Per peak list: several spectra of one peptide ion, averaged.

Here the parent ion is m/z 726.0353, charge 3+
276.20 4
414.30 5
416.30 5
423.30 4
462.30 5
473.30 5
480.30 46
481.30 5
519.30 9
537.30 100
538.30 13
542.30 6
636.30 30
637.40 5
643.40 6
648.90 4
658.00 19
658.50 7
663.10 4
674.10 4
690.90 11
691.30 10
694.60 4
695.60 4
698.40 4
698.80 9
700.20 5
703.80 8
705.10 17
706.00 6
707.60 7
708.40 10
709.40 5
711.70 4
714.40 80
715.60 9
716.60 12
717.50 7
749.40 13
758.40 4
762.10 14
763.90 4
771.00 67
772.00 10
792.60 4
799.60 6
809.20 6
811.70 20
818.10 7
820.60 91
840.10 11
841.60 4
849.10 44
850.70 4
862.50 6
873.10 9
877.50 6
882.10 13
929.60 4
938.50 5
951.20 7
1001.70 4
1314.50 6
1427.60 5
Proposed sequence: DANLQTSEINEVILVGGM(+15.99)TR
Confidence in the match: 0.99
Lower-ranked matches: none close
Mods: oxidation on M18; Chemical formula: C90H154N26O34S; Calculated monoisotopic mass: 2175.0841 Da; Bond coverage: 12 of 19; Stretches of unproven order: D1-N3, S7-V12
Annotation:
276.20 4 y2
414.30 5 b4
416.30 5 ?
423.30 4 y3
462.30 5 y4-H2O
473.30 5 ?
480.30 46 y4
481.30 5 ?
519.30 9 y5-H2O
537.30 100 y5
538.30 13 y5 13C
542.30 6 b5
636.30 30 y6
637.40 5 y6 13C
643.40 6 b6
648.90 4 b12-H2O 2+
658.00 19 b12 2+
658.50 7 ?
663.10 4 ?
674.10 4 ?
690.90 11 ?
691.30 10 ?
694.60 4 ?
695.60 4 ?
698.40 4 ?
698.80 9 ?
700.20 5 ?
703.80 8 ?
705.10 17 ?
706.00 6 ?
707.60 7 ?
708.40 10 ?
709.40 5 ?
711.70 4 ?
714.40 80 b13 2+
715.60 9 ?
716.60 12 ?
717.50 7 ?
749.40 13 y7
758.40 4 ?
762.10 14 b14-H2O 2+
763.90 4 ?
771.00 67 b14 2+
772.00 10 ?
792.60 4 ?
799.60 6 ?
809.20 6 ?
811.70 20 b15-H2O 2+
818.10 7 y15 2+
820.60 91 b15 2+
840.10 11 b16-H2O 2+
841.60 4 ?
849.10 44 b16 2+
850.70 4 ?
862.50 6 y8
873.10 9 y16-H2O 2+
877.50 6 b17 2+
882.10 13 y16 2+
929.60 4 ?
938.50 5 y17 2+
951.20 7 b18 2+
1001.70 4 b19 2+
1314.50 6 b12
1427.60 5 b13

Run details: The sample was prepared from Schizosaccharomyces pombe. Ion dissociation was performed by CID. Fragment m/z values are accurate only to about 0.5.